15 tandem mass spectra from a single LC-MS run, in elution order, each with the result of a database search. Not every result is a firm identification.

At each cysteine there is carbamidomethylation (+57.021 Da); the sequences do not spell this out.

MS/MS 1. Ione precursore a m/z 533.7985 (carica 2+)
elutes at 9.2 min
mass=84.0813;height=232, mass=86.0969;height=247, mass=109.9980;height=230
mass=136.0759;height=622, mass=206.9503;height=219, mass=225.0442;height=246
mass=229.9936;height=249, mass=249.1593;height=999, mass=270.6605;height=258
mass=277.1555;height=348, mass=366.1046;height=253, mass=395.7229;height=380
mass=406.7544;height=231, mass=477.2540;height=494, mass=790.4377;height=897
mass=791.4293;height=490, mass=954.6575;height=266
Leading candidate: LYTEEKKR
Reliability: 45%
Other possibilities: something unlisted (55%)
Precursor neutral mass: 1065.582 Da
Ions assigned:
mass=84.0813;height=232 = imm. K-17, mass=86.0969;height=247 = imm. L/I, mass=109.9980;height=230 = ?
mass=136.0759;height=622 = imm. Y, mass=206.9503;height=219 = ?, mass=225.0442;height=246 = ?
mass=229.9936;height=249 = ?, mass=249.1593;height=999 = a2, mass=270.6605;height=258 = ?
mass=277.1555;height=348 = b2, mass=366.1046;height=253 = ?, mass=395.7229;height=380 = y6^2+
mass=406.7544;height=231 = ?, mass=477.2540;height=494 = y7^2+, mass=790.4377;height=897 = y6
mass=791.4293;height=490 = ?, mass=954.6575;height=266 = ?

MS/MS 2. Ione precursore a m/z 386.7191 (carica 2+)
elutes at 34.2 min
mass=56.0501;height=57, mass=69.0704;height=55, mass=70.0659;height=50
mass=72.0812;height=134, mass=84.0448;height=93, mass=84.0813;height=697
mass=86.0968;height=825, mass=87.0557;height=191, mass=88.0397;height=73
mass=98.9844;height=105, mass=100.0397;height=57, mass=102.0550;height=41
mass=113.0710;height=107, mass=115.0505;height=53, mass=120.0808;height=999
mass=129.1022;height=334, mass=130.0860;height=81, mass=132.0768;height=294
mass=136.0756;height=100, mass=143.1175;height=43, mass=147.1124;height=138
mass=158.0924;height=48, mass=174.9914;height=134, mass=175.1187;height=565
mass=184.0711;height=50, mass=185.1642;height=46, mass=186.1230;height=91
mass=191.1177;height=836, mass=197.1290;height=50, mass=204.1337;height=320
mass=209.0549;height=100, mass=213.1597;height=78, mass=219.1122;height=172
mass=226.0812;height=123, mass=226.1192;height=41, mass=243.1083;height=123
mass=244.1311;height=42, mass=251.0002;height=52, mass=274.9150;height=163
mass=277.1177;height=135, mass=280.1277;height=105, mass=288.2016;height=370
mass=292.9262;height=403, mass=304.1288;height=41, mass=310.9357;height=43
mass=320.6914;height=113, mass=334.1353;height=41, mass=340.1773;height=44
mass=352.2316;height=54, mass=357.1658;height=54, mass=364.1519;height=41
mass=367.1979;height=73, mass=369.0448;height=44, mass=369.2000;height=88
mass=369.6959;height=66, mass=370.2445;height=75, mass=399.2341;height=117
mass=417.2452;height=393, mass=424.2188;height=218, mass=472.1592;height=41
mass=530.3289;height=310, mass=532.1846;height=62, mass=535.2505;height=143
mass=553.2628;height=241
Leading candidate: no peptide assigned
Precursor neutral mass: 771.424 Da

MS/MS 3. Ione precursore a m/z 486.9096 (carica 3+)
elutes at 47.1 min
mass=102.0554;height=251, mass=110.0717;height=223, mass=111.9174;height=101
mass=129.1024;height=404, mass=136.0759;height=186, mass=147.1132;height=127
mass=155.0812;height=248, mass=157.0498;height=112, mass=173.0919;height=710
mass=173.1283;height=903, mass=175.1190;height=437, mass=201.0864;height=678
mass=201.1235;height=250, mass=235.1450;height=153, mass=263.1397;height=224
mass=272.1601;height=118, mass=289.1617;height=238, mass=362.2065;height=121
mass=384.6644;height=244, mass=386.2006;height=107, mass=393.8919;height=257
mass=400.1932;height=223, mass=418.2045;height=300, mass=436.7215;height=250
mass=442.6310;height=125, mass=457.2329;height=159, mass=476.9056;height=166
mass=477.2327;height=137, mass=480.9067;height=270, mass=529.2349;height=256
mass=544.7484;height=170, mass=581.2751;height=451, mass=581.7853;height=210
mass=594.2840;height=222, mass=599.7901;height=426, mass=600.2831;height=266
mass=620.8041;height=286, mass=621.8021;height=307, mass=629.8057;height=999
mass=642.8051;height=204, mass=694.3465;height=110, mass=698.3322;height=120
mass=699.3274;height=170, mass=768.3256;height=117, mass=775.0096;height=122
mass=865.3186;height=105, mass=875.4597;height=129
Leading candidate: unknown
Precursor neutral mass: 1457.707 Da

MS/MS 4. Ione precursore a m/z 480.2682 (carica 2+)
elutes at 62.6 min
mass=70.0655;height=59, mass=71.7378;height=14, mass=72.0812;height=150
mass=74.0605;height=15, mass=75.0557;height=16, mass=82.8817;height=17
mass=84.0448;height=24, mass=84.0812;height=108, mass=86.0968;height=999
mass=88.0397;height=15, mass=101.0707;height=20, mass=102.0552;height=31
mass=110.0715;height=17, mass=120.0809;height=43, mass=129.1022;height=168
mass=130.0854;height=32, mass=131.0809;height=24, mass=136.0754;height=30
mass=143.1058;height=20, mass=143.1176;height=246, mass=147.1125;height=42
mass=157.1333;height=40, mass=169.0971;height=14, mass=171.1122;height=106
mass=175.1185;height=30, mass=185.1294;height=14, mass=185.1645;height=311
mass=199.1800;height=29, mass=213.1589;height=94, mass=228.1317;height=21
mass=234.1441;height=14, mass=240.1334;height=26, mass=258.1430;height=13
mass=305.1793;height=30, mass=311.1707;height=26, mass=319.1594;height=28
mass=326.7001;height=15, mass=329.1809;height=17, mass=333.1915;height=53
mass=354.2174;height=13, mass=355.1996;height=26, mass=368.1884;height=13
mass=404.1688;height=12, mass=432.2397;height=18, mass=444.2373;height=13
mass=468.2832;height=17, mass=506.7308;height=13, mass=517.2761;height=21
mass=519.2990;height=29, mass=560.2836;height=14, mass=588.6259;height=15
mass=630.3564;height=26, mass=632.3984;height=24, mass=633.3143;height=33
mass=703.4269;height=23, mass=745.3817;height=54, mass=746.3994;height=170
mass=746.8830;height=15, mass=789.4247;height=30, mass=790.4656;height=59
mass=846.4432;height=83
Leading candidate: IGGGTLQWK
Reliability: 65%
Other possibilities: something unlisted (35%)
Precursor neutral mass: 958.522 Da
Ions assigned:
mass=70.0655;height=59 = ?, mass=71.7378;height=14 = ?, mass=72.0812;height=150 = ?
mass=74.0605;height=15 = imm. T, mass=75.0557;height=16 = ?, mass=82.8817;height=17 = ?
mass=84.0448;height=24 = imm. Q-17, mass=84.0812;height=108 = imm. K-17, mass=86.0968;height=999 = imm. L/I
mass=88.0397;height=15 = ?, mass=101.0707;height=20 = imm. Q, mass=102.0552;height=31 = ?
mass=110.0715;height=17 = ?, mass=120.0809;height=43 = ?, mass=129.1022;height=168 = y1-18
mass=130.0854;height=32 = y1-17, mass=131.0809;height=24 = ?, mass=136.0754;height=30 = ?
mass=143.1058;height=20 = ?, mass=143.1176;height=246 = a2, mass=147.1125;height=42 = y1
mass=157.1333;height=40 = ?, mass=169.0971;height=14 = ?, mass=171.1122;height=106 = b2
mass=175.1185;height=30 = ?, mass=185.1294;height=14 = ?, mass=185.1645;height=311 = ?
mass=199.1800;height=29 = ?, mass=213.1589;height=94 = ?, mass=228.1317;height=21 = b3
mass=234.1441;height=14 = ?, mass=240.1334;height=26 = ?, mass=258.1430;height=13 = ?
mass=305.1793;height=30 = ?, mass=311.1707;height=26 = ?, mass=319.1594;height=28 = ?
mass=326.7001;height=15 = ?, mass=329.1809;height=17 = ?, mass=333.1915;height=53 = y2
mass=354.2174;height=13 = ?, mass=355.1996;height=26 = ?, mass=368.1884;height=13 = b5-18
mass=404.1688;height=12 = ?, mass=432.2397;height=18 = ?, mass=444.2373;height=13 = ?
mass=468.2832;height=17 = ?, mass=506.7308;height=13 = ?, mass=517.2761;height=21 = ?
mass=519.2990;height=29 = ?, mass=560.2836;height=14 = ?, mass=588.6259;height=15 = ?
mass=630.3564;height=26 = ?, mass=632.3984;height=24 = ?, mass=633.3143;height=33 = ?
mass=703.4269;height=23 = ?, mass=745.3817;height=54 = ?, mass=746.3994;height=170 = ?
mass=746.8830;height=15 = ?, mass=789.4247;height=30 = y7, mass=790.4656;height=59 = ?
mass=846.4432;height=83 = y8
Likely co-fragmented peptide: GISAITIASK [z=2] - y2 (234.1441), b3 (258.1430), y3 (305.1793), b4 (329.1809), y6 (632.3984), y8 (790.4656)

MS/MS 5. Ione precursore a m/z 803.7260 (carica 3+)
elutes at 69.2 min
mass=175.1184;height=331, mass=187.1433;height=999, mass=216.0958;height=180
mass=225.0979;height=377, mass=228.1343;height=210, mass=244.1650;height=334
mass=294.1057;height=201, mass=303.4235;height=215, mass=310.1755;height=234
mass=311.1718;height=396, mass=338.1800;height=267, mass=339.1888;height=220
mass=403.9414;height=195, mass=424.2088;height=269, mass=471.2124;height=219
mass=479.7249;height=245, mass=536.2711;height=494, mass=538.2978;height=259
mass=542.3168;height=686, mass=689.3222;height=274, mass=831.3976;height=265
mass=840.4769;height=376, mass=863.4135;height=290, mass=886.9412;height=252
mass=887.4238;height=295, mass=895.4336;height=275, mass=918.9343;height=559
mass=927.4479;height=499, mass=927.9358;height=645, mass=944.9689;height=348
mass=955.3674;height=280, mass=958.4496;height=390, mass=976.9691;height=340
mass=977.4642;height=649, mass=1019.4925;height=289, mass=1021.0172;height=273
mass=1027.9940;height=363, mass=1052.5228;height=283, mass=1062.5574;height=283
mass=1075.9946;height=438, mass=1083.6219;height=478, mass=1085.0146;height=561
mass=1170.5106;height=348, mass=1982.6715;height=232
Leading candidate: unassigned
Precursor neutral mass: 2408.156 Da

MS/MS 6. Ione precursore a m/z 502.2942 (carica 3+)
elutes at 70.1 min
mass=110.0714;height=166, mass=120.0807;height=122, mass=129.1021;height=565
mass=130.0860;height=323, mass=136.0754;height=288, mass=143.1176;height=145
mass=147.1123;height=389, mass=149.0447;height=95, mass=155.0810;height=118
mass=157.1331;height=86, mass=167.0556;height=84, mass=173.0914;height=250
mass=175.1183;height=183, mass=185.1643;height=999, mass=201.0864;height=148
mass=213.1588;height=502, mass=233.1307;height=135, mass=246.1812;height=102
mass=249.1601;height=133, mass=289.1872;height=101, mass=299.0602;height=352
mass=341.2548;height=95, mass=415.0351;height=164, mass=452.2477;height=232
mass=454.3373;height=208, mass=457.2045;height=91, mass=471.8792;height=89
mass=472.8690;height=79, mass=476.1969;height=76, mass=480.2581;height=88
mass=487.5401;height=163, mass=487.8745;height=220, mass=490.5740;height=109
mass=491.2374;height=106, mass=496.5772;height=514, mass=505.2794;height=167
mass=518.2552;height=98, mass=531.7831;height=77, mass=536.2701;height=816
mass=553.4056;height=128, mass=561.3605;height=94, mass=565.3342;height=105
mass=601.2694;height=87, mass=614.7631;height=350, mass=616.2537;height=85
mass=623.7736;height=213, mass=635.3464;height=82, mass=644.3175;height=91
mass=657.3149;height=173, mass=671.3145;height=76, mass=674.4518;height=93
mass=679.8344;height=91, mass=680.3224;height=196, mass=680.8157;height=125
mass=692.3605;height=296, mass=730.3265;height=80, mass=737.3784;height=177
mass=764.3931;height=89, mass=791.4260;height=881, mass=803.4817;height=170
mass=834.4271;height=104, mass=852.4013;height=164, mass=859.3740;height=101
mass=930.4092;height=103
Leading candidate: no reliable match
Precursor neutral mass: 1503.861 Da

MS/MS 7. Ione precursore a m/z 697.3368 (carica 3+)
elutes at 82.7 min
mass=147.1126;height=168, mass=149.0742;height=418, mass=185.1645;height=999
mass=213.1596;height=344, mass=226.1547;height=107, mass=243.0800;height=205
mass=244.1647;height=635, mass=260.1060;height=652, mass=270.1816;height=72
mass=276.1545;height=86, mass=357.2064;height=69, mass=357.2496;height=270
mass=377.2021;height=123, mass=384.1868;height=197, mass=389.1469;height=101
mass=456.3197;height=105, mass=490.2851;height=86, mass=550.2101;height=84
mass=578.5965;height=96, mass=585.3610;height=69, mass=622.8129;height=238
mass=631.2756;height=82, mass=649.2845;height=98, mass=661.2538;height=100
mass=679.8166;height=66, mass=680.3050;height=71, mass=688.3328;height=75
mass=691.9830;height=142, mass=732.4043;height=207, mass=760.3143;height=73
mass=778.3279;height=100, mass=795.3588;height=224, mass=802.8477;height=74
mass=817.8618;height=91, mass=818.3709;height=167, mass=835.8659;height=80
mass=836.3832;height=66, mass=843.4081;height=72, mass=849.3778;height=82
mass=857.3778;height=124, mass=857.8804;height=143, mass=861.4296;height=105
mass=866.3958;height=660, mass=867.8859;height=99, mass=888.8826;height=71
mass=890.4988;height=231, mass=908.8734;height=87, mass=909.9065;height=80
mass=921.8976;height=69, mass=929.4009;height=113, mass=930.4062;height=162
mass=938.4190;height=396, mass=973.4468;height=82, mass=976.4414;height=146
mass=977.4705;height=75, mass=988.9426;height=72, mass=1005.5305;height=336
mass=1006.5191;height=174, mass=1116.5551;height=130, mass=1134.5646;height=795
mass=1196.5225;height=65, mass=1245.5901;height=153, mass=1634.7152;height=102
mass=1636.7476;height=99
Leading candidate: unassigned
Precursor neutral mass: 2088.989 Da

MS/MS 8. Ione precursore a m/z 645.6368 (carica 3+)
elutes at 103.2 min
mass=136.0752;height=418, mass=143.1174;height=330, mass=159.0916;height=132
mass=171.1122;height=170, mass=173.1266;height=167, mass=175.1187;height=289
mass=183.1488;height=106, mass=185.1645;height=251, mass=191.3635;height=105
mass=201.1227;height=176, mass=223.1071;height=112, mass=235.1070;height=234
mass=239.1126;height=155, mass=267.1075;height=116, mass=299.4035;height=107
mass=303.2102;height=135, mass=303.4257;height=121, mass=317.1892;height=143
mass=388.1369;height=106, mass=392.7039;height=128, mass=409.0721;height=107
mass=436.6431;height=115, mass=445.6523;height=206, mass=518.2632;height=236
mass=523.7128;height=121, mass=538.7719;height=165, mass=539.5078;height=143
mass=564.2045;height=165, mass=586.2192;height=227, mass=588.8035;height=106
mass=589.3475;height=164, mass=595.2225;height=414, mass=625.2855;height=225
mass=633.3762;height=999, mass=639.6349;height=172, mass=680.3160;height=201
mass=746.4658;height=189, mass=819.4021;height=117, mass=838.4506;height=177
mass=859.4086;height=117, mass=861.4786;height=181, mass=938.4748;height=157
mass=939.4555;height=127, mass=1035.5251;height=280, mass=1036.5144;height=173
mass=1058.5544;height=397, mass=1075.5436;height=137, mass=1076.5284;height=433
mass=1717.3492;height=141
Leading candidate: no confident match
Precursor neutral mass: 1933.889 Da

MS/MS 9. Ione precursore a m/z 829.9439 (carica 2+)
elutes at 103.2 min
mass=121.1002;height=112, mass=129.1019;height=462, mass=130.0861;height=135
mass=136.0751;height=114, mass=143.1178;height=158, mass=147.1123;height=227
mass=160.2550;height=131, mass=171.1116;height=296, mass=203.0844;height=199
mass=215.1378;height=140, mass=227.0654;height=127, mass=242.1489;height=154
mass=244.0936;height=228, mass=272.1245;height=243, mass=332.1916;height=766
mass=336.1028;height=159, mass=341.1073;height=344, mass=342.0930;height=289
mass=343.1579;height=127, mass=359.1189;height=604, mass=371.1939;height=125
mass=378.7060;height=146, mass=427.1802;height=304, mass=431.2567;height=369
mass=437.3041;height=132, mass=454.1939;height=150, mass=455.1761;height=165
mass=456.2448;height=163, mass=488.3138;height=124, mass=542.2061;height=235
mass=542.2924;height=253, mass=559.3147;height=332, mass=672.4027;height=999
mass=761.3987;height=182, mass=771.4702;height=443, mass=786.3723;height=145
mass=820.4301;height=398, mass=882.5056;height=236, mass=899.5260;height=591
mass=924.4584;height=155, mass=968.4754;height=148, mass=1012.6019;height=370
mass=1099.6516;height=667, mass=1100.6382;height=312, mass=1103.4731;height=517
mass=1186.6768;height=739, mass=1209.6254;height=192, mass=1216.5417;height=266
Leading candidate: unknown
Precursor neutral mass: 1657.873 Da
Seems to contain ions of: QDDLSSLQVLQVGGAK [z=2] - y1 (147.1123), b2 (244.0936), y4 (332.1916), b3 (359.1189), y7 (672.4027), y8 (771.4702), y9 (899.5260), y11 (1099.6516), y12 (1186.6768)

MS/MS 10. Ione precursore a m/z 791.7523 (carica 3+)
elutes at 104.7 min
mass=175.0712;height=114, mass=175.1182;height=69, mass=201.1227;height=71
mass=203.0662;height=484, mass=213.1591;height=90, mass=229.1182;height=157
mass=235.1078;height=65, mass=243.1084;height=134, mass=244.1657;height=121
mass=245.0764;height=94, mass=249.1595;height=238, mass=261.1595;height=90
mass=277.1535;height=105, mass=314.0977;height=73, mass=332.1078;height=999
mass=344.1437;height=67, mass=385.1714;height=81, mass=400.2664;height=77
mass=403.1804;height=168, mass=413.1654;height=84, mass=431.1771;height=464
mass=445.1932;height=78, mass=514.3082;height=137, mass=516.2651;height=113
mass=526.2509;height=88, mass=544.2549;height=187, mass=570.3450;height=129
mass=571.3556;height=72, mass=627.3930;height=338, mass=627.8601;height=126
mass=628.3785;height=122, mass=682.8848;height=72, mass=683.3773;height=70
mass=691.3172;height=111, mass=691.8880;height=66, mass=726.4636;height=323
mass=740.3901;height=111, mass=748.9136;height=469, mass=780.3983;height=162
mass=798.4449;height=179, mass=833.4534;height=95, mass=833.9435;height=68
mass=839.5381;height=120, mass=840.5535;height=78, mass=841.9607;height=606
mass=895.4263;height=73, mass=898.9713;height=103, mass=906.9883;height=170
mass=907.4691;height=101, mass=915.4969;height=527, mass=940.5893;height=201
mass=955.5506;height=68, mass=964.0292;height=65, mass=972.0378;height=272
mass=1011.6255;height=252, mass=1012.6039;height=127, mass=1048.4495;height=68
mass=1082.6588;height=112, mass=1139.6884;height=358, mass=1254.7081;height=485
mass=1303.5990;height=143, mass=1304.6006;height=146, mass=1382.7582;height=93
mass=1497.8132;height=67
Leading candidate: no confident match
Precursor neutral mass: 2372.235 Da

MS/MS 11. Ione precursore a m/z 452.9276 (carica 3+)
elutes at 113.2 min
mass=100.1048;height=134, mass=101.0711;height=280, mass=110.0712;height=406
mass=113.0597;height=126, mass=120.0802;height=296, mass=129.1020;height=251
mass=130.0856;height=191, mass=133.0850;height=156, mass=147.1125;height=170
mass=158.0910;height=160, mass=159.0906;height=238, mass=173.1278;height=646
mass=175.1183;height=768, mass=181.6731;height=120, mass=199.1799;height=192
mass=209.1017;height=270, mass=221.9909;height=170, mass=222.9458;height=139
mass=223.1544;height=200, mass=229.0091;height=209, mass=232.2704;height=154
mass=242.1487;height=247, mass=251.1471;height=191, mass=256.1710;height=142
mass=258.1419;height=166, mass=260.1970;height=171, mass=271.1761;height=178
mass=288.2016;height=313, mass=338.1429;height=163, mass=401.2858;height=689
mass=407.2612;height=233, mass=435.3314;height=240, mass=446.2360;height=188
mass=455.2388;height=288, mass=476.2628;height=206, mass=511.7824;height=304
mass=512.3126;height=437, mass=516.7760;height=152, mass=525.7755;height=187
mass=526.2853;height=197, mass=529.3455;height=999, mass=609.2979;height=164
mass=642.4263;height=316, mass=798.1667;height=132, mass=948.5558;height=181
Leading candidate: unknown
Precursor neutral mass: 1355.761 Da

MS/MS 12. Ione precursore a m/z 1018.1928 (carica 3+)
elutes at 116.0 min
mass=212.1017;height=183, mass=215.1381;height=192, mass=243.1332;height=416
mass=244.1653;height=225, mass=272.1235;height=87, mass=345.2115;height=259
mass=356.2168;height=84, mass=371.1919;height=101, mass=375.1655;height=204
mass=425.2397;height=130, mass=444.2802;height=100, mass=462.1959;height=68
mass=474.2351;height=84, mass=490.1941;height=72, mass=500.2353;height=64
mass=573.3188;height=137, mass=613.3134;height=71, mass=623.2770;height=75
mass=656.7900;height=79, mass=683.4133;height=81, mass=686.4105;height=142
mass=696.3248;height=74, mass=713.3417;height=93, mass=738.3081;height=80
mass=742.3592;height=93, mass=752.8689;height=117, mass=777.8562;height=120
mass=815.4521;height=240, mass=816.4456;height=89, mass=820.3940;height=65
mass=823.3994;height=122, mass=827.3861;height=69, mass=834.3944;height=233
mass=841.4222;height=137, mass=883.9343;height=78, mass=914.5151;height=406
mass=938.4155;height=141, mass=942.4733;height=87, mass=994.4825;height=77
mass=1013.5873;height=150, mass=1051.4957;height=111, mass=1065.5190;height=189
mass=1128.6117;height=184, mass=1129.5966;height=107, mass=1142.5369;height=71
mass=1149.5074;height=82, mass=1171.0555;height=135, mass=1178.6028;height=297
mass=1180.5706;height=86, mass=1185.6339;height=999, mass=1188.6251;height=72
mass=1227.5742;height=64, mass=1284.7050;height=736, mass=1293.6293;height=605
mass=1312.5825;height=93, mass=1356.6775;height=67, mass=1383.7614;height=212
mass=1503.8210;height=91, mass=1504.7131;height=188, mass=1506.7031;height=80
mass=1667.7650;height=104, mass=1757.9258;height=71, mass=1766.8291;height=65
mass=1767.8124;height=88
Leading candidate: no peptide assigned
Precursor neutral mass: 3051.557 Da
Seems to contain ions of: LEISIDDAHAIDPNYVVGDVVEIEVTPK [z=3] - b2 (243.1332), y2 (244.1653), y3 (345.2115), b3 (356.2168), y4 (444.2802), y6 (686.4105), y7 (815.4521), y8 (914.5151), b9 (994.4825), y9 (1013.5873), b10 (1065.5190), y10 (1128.6117), b11 (1178.6028), y11 (1185.6339), y12 (1284.7050), b12 (1293.6293), y16 (1757.9258)

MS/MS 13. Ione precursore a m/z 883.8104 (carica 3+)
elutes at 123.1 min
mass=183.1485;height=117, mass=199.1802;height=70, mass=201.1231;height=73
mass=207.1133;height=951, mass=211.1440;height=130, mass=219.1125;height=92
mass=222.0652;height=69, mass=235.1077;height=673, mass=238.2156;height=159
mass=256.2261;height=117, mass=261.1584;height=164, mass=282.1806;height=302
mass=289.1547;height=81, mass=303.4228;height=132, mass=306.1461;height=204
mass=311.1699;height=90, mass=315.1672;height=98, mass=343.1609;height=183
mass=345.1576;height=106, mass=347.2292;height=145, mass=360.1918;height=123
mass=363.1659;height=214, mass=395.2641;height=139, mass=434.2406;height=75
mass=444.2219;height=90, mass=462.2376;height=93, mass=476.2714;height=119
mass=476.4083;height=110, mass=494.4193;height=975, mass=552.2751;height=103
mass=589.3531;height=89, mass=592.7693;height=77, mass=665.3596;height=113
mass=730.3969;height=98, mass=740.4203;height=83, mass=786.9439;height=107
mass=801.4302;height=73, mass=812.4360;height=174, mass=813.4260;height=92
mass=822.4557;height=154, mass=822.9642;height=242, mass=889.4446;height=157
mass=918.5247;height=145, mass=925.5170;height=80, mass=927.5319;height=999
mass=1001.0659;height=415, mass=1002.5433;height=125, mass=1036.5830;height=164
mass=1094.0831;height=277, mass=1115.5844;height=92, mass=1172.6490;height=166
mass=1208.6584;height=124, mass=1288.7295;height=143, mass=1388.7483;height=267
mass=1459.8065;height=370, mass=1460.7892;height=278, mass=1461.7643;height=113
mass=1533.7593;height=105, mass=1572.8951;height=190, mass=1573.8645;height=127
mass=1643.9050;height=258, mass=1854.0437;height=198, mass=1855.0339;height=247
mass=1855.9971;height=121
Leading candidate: unidentified
Precursor neutral mass: 2648.409 Da

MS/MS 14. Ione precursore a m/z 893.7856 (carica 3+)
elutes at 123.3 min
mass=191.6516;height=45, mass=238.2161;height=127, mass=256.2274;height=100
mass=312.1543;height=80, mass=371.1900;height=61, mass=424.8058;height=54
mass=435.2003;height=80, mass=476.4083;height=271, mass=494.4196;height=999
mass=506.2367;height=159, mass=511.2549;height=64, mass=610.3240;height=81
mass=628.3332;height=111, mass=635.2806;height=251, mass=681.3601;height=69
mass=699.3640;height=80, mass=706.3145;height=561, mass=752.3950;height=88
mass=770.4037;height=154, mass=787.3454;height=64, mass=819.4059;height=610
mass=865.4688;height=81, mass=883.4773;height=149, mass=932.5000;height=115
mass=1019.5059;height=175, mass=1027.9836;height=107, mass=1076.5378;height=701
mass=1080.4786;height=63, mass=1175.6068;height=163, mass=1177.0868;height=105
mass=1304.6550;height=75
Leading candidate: unidentified
Precursor neutral mass: 2678.335 Da

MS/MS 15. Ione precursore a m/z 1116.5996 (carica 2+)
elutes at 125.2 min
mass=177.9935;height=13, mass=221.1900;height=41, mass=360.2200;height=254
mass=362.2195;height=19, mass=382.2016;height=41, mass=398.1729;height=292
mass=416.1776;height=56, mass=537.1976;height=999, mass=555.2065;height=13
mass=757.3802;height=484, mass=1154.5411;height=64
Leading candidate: no peptide assigned
Precursor neutral mass: 2231.185 Da

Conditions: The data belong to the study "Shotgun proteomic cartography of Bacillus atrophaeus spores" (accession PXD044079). Derived from Bacillus atrophaeus ATCC 9372. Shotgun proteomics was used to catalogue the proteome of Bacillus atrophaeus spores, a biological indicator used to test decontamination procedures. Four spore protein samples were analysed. Sample conditions: strain: ATCC 9372; material: spores; extract: SDS-PAGE single band, trypsin digest. The proteins underwent trypsin digestion. Instrument for these spectra: Q Exactive HF.